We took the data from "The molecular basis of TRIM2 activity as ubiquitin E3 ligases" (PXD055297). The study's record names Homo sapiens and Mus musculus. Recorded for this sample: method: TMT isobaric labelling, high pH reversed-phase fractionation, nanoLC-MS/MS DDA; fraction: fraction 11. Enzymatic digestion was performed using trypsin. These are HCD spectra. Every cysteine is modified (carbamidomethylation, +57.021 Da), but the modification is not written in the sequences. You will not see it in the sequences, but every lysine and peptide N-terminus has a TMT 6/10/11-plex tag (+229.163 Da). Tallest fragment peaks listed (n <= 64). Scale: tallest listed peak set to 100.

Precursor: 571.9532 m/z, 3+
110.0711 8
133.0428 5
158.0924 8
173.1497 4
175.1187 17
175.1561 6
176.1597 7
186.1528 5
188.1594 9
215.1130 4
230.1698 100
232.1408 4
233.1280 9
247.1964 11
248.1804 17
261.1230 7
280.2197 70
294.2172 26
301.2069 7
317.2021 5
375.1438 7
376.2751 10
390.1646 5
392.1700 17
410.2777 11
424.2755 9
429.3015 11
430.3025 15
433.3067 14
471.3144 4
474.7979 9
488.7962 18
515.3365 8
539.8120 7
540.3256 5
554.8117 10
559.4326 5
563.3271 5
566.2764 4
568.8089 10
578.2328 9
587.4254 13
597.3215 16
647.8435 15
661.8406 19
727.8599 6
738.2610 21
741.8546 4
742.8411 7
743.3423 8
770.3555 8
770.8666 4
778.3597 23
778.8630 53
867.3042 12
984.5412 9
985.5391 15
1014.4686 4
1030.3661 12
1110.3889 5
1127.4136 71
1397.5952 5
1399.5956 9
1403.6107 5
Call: KPYECGECGR - confident
PTMs: only the fixed ones
Calculated monoisotopic mass: 1712.8380 Da
Error: -0.1 ppm
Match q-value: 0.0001
Measured neutral mass: 1712.838 Da
Order not shown by the fragments: none
What each peak is: Imm-C(cam) = 133.0428; y1-NH3 = 158.0924; y1 = 175.1187; y2-NH3 = 215.1130; cleaved tag = 230.1698; y2 = 232.1408; b1^2 = 294.2172; y3-NH3 = 375.1438; internal-PYE = 390.1646; y3 = 392.1700; b3^2 = 424.2755; b4^2 = 488.7962; a1 = 559.4326; precursor-NH3^3 = 566.2764; b5^2 = 568.8089; y5 = 578.2328; b1 = 587.4254; b6^2 = 597.3215; b7^2 = 661.8406; y6 = 738.2610; b8^2 = 741.8546; y7 = 867.3042; y8 = 1030.3661; y9-NH3 = 1110.3889; y9 = 1127.4136